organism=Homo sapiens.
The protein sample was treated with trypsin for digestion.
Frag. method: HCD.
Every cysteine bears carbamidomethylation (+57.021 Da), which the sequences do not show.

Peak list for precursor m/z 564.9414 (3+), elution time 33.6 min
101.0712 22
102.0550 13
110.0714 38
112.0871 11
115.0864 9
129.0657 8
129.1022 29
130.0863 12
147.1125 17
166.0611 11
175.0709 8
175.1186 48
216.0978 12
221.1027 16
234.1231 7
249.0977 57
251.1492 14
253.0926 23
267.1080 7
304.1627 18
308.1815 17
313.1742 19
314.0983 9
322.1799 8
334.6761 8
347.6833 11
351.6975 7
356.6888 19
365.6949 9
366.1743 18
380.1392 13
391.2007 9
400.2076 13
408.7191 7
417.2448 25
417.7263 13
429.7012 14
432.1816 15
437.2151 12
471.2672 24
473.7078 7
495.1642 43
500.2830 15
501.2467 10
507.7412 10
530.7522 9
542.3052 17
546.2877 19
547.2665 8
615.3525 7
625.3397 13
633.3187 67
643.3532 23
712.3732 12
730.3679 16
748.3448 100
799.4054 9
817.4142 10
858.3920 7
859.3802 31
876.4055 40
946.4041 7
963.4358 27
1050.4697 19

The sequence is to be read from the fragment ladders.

In neutral form, the 3+ precursor at m/z 564.9414 has a mass of 1691.802 Da.

With water plus a proton (19.018) as the starting point, the y ladder from the C-terminus reads:
y1 175.1186: +156.1008 = R
y2 304.1627: +129.0441 = E
y3 417.2448: +113.0821 = L/I
y4 546.2877: +129.0429 = E
y5 633.3187: +87.0310 = S
y6 748.3448: +115.0261 = D
y7 876.4055: +128.0607 = Q
y8 963.4358: +87.0303 = S
y9 1050.4697: +87.0339 = S
Interval from the last y ion to the full peptide (MH+): 642.34 = a gap, not read here

In the b series, reading runs from the N-terminus and begins at a proton (1.007):
b(n) 471.2672: +470.2599 = a gap, not read here
b(n) 542.3052: +71.0380 = A
b(n) 643.3532: +101.0480 = T
b(n) 817.4142: +174.0610 = maybe S + S

Combined: [470.2599]ATSSQDSELER. These steps give only the mass of each gap. L stands for leucine or isoleucine, which have the same mass.

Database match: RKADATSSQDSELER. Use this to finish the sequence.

- RKAD: calculated 470.260, observed 470.2599
The whole peptide comes to 1691.807 Da, against 1691.802 measured.

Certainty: almost certain, 99%
Fragment ions:
| m/z | ion |
|---|---|
| 748.3448 | y6 |
| 633.3187 | y5 |
| 175.1186 | y1 |
| 876.4055 | y7 |
| 859.3802 | y7-NH3 |
| 963.4358 | y8 |
| 417.2448 | y3 |
| 471.2672 | b4 |
| 643.3532 | b6 |
| 101.0712 | Imm-Q |
| 356.6888 | b7-H2O(2+) |
| 313.1742 | b6-H2O(2+) |
| 546.2877 | y4 |
| 1050.4697 | y9 |
| 304.1627 | y2 |
| 542.3052 | b5 |
| 429.7012 | y7-H2O(2+) |
| 102.0550 | Imm-E |
| 625.3397 | b6-H2O |
| 400.2076 | b8-H2O(2+) |
| 712.3732 | b7-H2O |
| 216.0978 | SQ internal |
| 112.0871 | Imm-R-NH3 |
| 817.4142 | b8 |
| 365.6949 | b7(2+) |
| 799.4054 | b8-H2O |
| 530.7522 | b10(2+) |
| 322.1799 | b6(2+) |
| 175.0709 | SS internal |
| 858.3920 | y7-H2O |
| 946.4041 | y8-NH3 |
| 473.7078 | y8-NH3(2+) |
| 615.3525 | a6 |